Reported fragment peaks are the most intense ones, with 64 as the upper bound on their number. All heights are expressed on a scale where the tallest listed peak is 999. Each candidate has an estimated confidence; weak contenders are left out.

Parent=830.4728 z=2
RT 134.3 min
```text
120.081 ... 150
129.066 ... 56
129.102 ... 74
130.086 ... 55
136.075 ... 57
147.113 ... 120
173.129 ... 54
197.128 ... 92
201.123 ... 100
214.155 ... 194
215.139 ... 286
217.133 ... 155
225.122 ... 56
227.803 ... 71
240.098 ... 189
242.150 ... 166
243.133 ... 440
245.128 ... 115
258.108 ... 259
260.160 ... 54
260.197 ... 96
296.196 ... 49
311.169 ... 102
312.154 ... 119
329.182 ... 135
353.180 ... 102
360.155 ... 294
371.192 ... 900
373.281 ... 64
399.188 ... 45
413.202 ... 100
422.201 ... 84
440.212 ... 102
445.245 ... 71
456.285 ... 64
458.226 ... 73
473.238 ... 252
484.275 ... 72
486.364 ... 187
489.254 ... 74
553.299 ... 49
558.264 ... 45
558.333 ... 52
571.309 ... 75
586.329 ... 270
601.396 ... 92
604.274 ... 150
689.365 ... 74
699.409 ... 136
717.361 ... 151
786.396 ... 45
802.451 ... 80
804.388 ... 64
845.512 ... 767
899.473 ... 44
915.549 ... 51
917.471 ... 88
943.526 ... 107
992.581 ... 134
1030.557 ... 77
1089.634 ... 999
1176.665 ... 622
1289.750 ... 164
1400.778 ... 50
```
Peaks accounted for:
m/z 147.113: y1+ +K
m/z 260.197: y2+ +L
m/z 373.281: y3+ +L
m/z 486.364: y4+ +L
m/z 601.396: y5+ +D
m/z 845.512: y7+ +PF
m/z 992.581: y8+ +F
m/z 1089.634: y9+ +P
m/z 1176.665: y10+ +S
m/z 1289.750: y11+ +L
m/z 243.133: b2+ +IE
m/z 371.192: b3+ +Q
m/z 484.275: b4+ +L
m/z 571.309: b5+ +S
m/z 129.102: y1-H2O+
m/z 130.086: y1-NH3+
m/z 1400.778: y12-NH3+
m/z 225.122: b2-H2O+
m/z 353.180: b3-H2O+
m/z 553.299: b5-H2O+
m/z 215.139: a2+
m/z 173.129: int. LS-CO
m/z 201.123: int. LS
m/z 214.155: int. QL-CO
m/z 217.133: int. PF-CO
m/z 240.098: int. EQ-H2O
m/z 242.150: int. QL
m/z 245.128: int. PF
m/z 258.108: int. EQ
m/z 311.169: int. QLS-H2O
m/z 329.182: int. QLS
m/z 360.155: int. PFD
m/z 445.245: int. LSPF
m/z 458.226: int. EQLS
m/z 473.238: int. PFDL
m/z 604.274: int. PFPFD
m/z 699.409: int. PFDLLL
m/z 717.361: int. PFPFDL
m/z 120.081: F immonium
Rank 1: IEQLSPFPFDLLLK
Assignment confidence: firm, 99%
PTMs: none | Molecular formula: C81H126N16O21 | Monoisotopic mass: 1658.9283 Da | Error: +1.6 ppm | Explained intensity: 81% | Cleavages seen: 11 of 13 | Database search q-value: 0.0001 | Protein: 2-oxoglutarate dehydrogenase complex component E1 (Ogdh, Q60597) | Species: Mus musculus | Neutral mass: 1658.931 Da | Residues whose order the peaks leave open: I1-E2, P8-F9

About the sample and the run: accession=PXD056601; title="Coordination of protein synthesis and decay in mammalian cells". Organism: Mus musculus. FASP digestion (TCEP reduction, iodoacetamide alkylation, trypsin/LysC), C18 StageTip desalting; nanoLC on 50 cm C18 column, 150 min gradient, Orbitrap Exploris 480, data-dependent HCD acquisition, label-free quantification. For digestion, trypsin was used. Run on Orbitrap Exploris 480, fragmented with HCD.